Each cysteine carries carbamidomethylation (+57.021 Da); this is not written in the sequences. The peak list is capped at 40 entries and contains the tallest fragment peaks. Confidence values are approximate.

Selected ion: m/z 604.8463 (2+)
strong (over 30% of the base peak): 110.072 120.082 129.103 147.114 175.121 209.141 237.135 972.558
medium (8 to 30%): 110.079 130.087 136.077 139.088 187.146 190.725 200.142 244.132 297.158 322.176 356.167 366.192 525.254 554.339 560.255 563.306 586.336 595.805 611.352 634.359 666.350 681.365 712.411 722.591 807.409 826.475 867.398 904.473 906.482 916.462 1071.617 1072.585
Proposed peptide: HVFLTGPPGVGK
Match probability: 99%
Modifications: none
Elemental formula: C57H89N15O14
Mass error: +5.5 ppm
Matched intensity: 57%
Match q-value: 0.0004
From protein: Cancer-related nucleoside-triphosphatase (NTPCR, Q9BSD7)
Protein positions: 4-15
Protein's organism: Homo sapiens
Order not fixed by the main ion series: F3-L4, P7-G9, V10-G11
Peak identities: 110.072 [immonium H]; 120.082 [immonium F]; 129.103 [y1-H2O]; 130.087 [y1-NH3]; 147.114 [y1]; 209.141 [a2]; 237.135 [b2]; 366.192 [b3-H2O]; 554.339 [y6]; 611.352 [y7]; 712.411 [y8]; 906.482 [b9]; 972.558 [y10]; 1071.617 [y11]

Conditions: Organism(s): Homo sapiens. Recorded for this sample: material: RNA pull-down eluate; treatment: bait: biotinylated sense HILPS RNA. Proteins were digested with trypsin. Setup: Q Exactive, HCD.